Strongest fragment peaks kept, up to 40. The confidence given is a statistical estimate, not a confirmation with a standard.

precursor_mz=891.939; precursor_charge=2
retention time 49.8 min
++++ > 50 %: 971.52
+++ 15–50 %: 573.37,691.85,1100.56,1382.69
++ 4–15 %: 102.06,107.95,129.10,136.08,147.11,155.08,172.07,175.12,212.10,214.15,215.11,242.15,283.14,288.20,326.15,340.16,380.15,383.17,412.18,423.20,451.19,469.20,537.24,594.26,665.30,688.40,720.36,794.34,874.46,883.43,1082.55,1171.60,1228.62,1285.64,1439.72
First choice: GGGATGPGGAEPGEDTALLR
Confidence: firm, 99%
Lower-ranked matches: none found
Modifications: none; Formula: C73H119N23O29; Theoretical neutral mass: 1781.8544 Da; Bonds covered: 13 of 19; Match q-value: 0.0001; From protein: Histone-lysine N-methyltransferase 2B (KMT2B, Q9UMN6); Residues the ladder does not order: A4-T5, G13-E14, T16-L18
Peak identities:
imm(E): 102.06
int. GP: 155.08
b3: 172.07
y1: 175.12
int. GPG: 212.10
int. PGGA: 283.14
y2: 288.20
b5-H2O: 326.15
b6-H2O: 383.17
int. PGGAE: 412.18
b8-H2O: 537.24
y5: 573.37
b9-H2O: 594.26
b10-H2O: 665.30
y6: 688.40
y14^2: 691.85
y15^2: 720.36
b11-H2O: 794.34
y8: 874.46
y9: 971.52
y10-H2O: 1082.55
y10: 1100.56
y11: 1171.60
y12: 1228.62
y13: 1285.64
y14: 1382.69
y15: 1439.72

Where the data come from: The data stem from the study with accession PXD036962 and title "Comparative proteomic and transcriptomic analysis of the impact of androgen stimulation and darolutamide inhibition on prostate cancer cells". Derived from Homo sapiens. Recorded for this sample: strain: VCaP; material: prostate cancer cell line. Protease used: trypsin. Instrument used: Q Exactive Plus. Fragmentation used: HCD.